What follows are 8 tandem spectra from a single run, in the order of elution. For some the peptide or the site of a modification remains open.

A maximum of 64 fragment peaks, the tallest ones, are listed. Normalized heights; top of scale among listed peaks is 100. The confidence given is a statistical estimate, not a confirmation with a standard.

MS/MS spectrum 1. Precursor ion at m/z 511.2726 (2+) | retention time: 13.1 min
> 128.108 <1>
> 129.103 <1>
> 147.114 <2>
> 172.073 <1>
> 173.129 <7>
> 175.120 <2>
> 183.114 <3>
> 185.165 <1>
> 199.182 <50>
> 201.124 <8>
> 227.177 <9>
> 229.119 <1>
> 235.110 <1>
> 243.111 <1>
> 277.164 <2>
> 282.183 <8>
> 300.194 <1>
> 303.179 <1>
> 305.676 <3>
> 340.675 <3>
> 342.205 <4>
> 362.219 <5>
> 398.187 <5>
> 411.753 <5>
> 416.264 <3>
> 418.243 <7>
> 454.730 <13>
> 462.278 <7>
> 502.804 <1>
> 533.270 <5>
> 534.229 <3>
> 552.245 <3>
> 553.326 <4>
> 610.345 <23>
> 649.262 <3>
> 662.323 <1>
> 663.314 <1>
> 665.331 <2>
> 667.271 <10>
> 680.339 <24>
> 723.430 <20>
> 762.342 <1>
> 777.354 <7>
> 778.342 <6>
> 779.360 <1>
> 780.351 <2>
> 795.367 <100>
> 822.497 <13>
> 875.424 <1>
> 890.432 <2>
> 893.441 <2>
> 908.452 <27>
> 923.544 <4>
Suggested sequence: IIDFDRDK (0.99)
Molecular formula: C45H72N12O15
Matched intensity: 63%
Cleavages seen: 6 of 7
Measured neutral mass: 1020.531 Da
Fragment ions: y1-H2O at 129.103; y1 at 147.114; a2 at 199.182; b2 at 227.177; int(ID) at 229.119; y5++ at 340.675; b3 at 342.205; y6++ at 398.187; y3 at 418.243; y7++ at 454.730; y4 at 533.270; y5-H2O at 662.323; y5-NH3 at 663.314; y5 at 680.339; y6-H2O at 777.354; y6-NH3 at 778.342; y6 at 795.367; b7 at 875.424; y7 at 908.452
Probably co-isolated: VTVLGHLQR (2+, m/z 511.81): y1 at 175.120; b2 at 201.124; b3 at 300.194; y2 at 303.179; y3 at 416.264; y4 at 553.326; y5 at 610.345; y6 at 723.430; y7 at 822.497; y8 at 923.544

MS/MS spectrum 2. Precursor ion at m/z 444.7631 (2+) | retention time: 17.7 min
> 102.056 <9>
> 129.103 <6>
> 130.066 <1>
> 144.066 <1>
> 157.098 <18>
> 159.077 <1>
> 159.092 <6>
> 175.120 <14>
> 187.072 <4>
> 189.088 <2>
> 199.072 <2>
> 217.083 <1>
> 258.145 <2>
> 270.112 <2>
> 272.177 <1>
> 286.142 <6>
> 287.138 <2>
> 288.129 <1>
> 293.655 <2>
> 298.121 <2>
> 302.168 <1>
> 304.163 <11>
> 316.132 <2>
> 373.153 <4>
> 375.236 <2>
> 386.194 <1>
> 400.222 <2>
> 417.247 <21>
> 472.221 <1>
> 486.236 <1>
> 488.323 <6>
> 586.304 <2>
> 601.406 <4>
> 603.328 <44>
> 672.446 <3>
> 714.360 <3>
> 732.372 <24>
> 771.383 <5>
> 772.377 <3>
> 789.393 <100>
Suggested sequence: DTAIILSR (0.90)
Molecular formula: C38H69N11O13
Matched intensity: 11%
Cleavages seen: 5 of 7
Measured neutral mass: 887.512 Da
Fragment ions: y1 at 175.120; a2 at 189.088; b2-H2O at 199.072; b2 at 217.083; b3-H2O at 270.112; y3 at 375.236; y4 at 488.323; y5 at 601.406; y6 at 672.446
Probably co-isolated: VGEWIER (2+, m/z 444.73): b2 at 157.098; b3 at 286.142; y2 at 304.163; y3 at 417.247; b4 at 472.221; y4 at 603.328; y5 at 732.372; y6 at 789.393

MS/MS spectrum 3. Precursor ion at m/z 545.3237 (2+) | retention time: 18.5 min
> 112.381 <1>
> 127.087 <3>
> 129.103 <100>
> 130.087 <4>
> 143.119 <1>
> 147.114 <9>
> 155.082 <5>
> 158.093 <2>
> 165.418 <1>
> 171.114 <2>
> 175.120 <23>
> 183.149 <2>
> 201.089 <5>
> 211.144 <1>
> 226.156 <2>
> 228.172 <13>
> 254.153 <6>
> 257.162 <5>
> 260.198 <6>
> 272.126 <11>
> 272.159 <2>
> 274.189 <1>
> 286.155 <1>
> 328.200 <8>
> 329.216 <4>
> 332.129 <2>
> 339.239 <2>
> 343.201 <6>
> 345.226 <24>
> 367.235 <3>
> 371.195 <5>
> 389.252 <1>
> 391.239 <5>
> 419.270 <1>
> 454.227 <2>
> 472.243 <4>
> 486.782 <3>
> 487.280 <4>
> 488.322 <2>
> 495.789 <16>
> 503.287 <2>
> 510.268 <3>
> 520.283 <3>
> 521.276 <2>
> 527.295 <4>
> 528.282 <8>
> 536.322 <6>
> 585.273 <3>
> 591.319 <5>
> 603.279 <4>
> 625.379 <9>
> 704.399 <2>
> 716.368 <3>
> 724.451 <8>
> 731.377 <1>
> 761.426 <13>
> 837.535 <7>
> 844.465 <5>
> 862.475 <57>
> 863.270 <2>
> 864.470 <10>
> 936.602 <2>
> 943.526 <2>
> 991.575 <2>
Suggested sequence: VKTGLAEMLK (0.99)
Molecular formula: C48H88N12O14S
Matched intensity: 59%
Cleavages seen: 9 of 9
Measured neutral mass: 1088.633 Da
Fragment ions: y1-H2O at 129.103; y1-NH3 at 130.087; y1 at 147.114; b2-NH3 at 211.144; b2 at 228.172; y2 at 260.198; int(TGL) at 272.159; b3 at 329.216; int(AEM) at 332.129; int(TGLA) at 343.201; int(GLAE) at 371.195; y3 at 391.239; y9-H2O++ at 486.782; y9-NH3++ at 487.280; y9++ at 495.789; y4 at 520.283; parent-H2O++ at 536.322; y5 at 591.319; y6 at 704.399; y7 at 761.426; y8-H2O at 844.465; y8 at 862.475; b9 at 943.526
Probably co-isolated: GPVLVHVLTR (2+, m/z 545.84): b2 at 155.082; y1 at 175.120; b3 at 254.153; b4 at 367.235; y3 at 389.252; y4 at 488.322; y5 at 625.379; y6 at 724.451; y7 at 837.535; y8 at 936.602

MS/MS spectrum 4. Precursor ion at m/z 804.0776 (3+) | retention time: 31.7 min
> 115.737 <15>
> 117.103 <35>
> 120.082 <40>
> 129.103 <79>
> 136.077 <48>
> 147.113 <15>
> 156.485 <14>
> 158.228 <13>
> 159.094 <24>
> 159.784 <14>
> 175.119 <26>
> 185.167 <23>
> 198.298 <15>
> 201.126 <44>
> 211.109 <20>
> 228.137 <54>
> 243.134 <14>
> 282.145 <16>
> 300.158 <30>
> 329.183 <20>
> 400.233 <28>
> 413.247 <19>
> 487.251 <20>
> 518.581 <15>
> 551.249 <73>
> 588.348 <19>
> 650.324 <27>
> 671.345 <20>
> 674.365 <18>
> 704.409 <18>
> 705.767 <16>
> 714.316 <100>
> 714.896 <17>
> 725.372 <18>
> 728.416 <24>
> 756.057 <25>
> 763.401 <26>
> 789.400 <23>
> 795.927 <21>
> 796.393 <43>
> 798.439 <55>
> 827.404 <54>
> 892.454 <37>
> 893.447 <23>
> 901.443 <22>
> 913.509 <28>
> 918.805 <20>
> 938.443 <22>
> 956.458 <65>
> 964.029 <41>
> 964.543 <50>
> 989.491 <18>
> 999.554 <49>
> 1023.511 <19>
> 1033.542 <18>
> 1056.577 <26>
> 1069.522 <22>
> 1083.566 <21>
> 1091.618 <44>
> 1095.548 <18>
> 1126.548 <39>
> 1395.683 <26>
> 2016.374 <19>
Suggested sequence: VQTVKEWLGDQGLEIYGAM[Oxidation]EK (0.90)
Molecular formula: C107H168N26O35S
Matched intensity: 40%
Cleavages seen: 9 of 20
Measured neutral mass: 2409.211 Da
Fragment ions: y1-H2O at 129.103; Imm-Y at 136.077; y1 at 147.113; Imm-W at 159.094; b2-NH3 at 211.109; b2 at 228.137; int(GLE-H2O) at 282.145; int(GLE) at 300.158; b3 at 329.183; y5-CH4SO at 487.251; y5 at 551.249; b12++ at 671.345; y6 at 714.316; y7-CH4SO at 763.401; y7 at 827.404; y8-H2O at 938.443; y8 at 956.458; y9 at 1069.522; y10 at 1126.548

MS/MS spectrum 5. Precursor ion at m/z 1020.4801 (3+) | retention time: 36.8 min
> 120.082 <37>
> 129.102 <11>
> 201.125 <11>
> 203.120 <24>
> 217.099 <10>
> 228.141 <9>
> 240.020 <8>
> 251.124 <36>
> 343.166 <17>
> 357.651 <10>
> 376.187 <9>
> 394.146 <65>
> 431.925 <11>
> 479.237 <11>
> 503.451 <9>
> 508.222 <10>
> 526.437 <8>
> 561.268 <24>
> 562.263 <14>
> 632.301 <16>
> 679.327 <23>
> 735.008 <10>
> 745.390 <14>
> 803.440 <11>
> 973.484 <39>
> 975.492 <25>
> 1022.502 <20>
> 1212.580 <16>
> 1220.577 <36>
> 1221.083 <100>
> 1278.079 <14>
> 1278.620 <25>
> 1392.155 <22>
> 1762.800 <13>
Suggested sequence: FMDLNPALEMHPVNFTNDPMLAGQNDK (0.60)
Measured neutral mass: 3058.418 Da
Fragment ions: Imm-F at 120.082; y1-H2O at 129.102; a2 at 251.124; int(DLN) at 343.166; y3 at 376.187; b3 at 394.146; y5 at 561.268; y6 at 632.301; int(PALEMH) at 679.327; y7 at 745.390; y9 at 973.484

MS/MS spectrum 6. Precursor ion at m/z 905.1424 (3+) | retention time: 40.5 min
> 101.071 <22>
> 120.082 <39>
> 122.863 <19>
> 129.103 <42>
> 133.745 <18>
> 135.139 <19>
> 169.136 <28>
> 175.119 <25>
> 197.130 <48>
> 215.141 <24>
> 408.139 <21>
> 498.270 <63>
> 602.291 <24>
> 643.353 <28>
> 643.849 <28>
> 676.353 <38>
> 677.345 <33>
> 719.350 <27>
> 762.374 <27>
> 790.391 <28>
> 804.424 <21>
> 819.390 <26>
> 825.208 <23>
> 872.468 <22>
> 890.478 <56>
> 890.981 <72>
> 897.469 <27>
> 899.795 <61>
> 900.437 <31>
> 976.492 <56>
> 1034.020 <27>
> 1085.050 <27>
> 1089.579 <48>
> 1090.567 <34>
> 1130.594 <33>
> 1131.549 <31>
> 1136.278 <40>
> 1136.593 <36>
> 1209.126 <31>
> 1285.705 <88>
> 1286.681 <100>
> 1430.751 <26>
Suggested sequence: QAGDRVEFGGLLGGAPVISVNPFAADR (0.60)
Measured neutral mass: 2712.405 Da
Fragment ions: a1 at 101.071; Imm-F at 120.082; y1 at 175.119; y12++ at 643.353; y12++ 13C at 643.849; y6 at 676.353; y7 at 790.391; b17-NH3++ at 804.424; y9 at 976.492; y10 at 1089.579; y12 at 1285.705

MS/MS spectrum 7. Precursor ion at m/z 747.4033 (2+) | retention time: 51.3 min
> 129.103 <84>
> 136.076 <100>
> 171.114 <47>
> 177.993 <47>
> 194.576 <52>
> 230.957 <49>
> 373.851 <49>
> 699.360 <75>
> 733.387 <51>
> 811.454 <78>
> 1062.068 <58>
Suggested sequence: KLNIYEETLGSAR (0.60)
Measured neutral mass: 1492.792 Da
Fragment ions: Imm-Y at 136.076; y7 at 733.387

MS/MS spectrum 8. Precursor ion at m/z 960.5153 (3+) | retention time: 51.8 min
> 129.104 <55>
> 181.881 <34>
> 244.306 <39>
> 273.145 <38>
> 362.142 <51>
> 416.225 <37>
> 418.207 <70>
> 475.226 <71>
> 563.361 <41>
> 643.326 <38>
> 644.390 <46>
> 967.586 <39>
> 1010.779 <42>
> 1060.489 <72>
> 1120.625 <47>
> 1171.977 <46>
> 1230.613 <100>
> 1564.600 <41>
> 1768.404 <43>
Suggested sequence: TMEILPIGPVVLVDTAGLDDEGILGGER (0.60)
Measured neutral mass: 2878.524 Da
Fragment ions: b3 at 362.142; y4 at 418.207; b4 at 475.226; int(PIGPVV) at 563.361; y6 at 644.390; y10 at 1060.489; y12 at 1230.613

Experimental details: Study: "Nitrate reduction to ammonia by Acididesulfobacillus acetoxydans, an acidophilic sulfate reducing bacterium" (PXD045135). The sample derives from Acididesulfobacillus acetoxydans. Sample details: strain: DSM 29876; material: cells; medium: anoxic basal medium with glycerol and yeast extract; time: mid-exponential phase; treatment: nitrate as electron acceptor (20 mM nitrate). Digested with trypsin. Note that the data were acquired on Orbitrap Exploris 480 with HCD fragmentation.